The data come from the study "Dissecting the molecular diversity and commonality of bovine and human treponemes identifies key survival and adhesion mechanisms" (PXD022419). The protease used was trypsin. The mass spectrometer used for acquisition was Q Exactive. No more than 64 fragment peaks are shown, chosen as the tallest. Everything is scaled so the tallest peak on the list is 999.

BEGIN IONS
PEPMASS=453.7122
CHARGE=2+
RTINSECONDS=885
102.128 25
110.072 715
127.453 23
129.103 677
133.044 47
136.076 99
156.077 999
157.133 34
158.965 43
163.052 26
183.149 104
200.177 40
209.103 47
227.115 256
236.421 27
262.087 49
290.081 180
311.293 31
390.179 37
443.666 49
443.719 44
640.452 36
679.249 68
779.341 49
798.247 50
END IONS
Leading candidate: KVC[+57.0215]EYAH
Match confidence: very likely, 95%
Also possible: none
Mods: carbamidomethylation on C3
Theoretical neutral mass: 905.4065 Da
Bonds covered: 4 of 6
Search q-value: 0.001
From protein: Class II fructose-1,6-bisphosphate aldolase (fba, A0A0B7GVL6)
Protein positions: 130-136
Termini: one end was not made by the enzyme
Labelled peaks: 110.072 is Imm-H | 133.044 is Imm-C(cam) | 136.076 is Imm-Y | 156.077 is y1 | 200.177 is a2 | 209.103 is y2-H2O | 227.115 is y2 | 262.087 is int(C[+57.0215]E-CO) | 290.081 is int(C[+57.0215]E) | 390.179 is y3 | 679.249 is y5